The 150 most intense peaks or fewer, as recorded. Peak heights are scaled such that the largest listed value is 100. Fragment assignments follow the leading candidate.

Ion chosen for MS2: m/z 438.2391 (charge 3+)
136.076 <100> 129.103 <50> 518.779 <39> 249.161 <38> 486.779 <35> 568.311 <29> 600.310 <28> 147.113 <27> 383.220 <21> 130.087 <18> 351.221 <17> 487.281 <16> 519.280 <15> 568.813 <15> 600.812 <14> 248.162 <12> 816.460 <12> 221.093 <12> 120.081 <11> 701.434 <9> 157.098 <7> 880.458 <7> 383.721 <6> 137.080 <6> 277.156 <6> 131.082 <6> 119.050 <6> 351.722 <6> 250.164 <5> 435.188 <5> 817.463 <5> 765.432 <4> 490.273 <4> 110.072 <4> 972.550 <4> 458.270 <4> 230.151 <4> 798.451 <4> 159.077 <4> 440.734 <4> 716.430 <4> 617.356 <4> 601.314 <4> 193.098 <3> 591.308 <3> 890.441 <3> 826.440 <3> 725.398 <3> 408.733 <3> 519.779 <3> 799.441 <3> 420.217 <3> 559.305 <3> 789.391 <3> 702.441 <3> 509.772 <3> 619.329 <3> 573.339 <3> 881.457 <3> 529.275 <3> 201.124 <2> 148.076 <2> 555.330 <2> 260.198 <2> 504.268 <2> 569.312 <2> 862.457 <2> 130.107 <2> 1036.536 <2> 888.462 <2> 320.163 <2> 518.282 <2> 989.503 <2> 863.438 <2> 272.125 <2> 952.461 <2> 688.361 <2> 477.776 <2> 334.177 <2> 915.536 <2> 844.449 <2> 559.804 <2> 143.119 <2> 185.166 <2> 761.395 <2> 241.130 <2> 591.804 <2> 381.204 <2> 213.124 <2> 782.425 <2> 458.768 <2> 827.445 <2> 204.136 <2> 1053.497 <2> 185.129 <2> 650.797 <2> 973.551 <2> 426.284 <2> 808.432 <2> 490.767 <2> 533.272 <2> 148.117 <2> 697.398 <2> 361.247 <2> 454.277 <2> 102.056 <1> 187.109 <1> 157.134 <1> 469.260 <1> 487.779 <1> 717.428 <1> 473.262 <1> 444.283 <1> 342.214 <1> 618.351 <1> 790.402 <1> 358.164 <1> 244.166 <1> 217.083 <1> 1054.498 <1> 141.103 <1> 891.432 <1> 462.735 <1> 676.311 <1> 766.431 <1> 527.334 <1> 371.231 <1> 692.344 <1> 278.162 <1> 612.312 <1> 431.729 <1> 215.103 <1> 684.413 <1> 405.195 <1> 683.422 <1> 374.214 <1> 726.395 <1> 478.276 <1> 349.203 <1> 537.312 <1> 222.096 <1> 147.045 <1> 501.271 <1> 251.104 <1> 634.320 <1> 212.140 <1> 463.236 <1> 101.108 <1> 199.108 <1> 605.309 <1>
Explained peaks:
147.113  y1
248.162  y2
361.247  y3
765.432  y6
383.220  y6++
880.458  y7
440.734  y7++
490.273  y8++
518.779  y9++
600.310  y10++
277.156  b2
334.177  b3
952.461  b8
533.272  b9++
129.103  y1-H2O
130.087  y1-NH3
230.151  y2-H2O
444.283  y4-CH4SO
701.434  y6-CH4SO
351.221  y6-CH4SO++
374.214  y6-H2O++
816.460  y7-CH4SO
863.438  y7-NH3
408.733  y7-CH4SO++
431.729  y7-H2O++
915.536  y8-CH4SO
458.270  y8-CH4SO++
972.550  y9-CH4SO
486.779  y9-CH4SO++
509.772  y9-H2O++
568.311  y10-CH4SO++
591.308  y10-H2O++
888.462  b8-CH4SO
249.161  a2
157.098  int GV
187.109  int VD-CO
193.098  int YG-CO
215.103  int VD
217.083  int DT
221.093  int YG
272.125  int GVD
320.163  int YGV
405.195  int TRM(ox)
435.188  int YGVD
101.108  imm K
136.076  imm Y
130.107  y1-H2O M+1
137.080  imm Y M+1
148.117  y1 M+1
222.096  int YG M+1
250.164  a2 M+1
278.162  b2 M+1
351.722  y6-CH4SO++ M+1
383.721  y6++ M+1
458.768  y8-CH4SO++ M+1
487.281  y9-CH4SO++ M+1
487.779  y9-CH4SO++ M+2
519.280  y9++ M+1
519.779  y9++ M+2
568.813  y10-CH4SO++ M+1
569.312  y10-CH4SO++ M+2
600.812  y10++ M+1
601.314  y10++ M+2
702.441  y6-CH4SO M+1
766.431  y6 M+1
817.463  y7-CH4SO M+1
881.457  y7 M+1
973.551  y9-CH4SO M+1
What it could be:
1. IYGVDTRM(ox)LTK 99%
PTMs: oxidation on M8; Theoretical neutral mass: 1311.6857 Da; Taxon: Homo sapiens; Precursor neutral mass: 1311.695 Da; Residues the ladder does not order: T6-M8

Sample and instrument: Organism of origin: Homo sapiens. Recorded for this sample: method: Q Exactive, LC-MS/MS. Fragmentation used: HCD.